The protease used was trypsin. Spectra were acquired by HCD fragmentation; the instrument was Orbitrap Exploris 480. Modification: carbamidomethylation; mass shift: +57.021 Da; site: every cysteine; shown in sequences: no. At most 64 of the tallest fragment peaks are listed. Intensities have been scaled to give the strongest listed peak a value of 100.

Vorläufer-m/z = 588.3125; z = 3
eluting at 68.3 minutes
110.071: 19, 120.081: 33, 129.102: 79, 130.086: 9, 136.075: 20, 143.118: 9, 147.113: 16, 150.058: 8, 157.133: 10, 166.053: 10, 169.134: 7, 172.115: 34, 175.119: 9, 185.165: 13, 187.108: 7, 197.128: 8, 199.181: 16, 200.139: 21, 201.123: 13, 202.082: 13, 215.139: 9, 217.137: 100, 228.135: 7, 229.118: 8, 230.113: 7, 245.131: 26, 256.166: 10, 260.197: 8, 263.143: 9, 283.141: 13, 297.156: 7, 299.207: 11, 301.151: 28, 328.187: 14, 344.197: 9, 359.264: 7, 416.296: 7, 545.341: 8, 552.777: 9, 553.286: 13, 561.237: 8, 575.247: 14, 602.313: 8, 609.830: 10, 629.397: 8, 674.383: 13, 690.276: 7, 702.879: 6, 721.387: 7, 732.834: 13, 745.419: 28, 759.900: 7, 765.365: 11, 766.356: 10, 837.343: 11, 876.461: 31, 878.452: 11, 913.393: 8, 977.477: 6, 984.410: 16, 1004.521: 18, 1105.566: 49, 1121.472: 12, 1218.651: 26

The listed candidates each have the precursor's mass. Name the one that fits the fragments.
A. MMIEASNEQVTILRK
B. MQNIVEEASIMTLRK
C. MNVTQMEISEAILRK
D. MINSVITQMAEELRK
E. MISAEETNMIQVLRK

D
The counts of b and y ions that match are 2 for A, 2 for B, 2 for C, 14 for D and 4 for E.

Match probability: 99%
Peak assignments:
147.113	y1
416.296	y3
545.341	y4
674.383	y5
745.419	y6
876.461	y7
1004.521	y8
1105.566	y9
553.286	y9^2+
1218.651	y10
609.830	y10^2+
702.879	y12^2+
759.900	y13^2+
245.131	b2
129.102	y1-H2O
130.086	y1-NH3
200.139	y3-NH3^2+
217.137	a2
283.141	int NSV-H2O
301.151	int NSV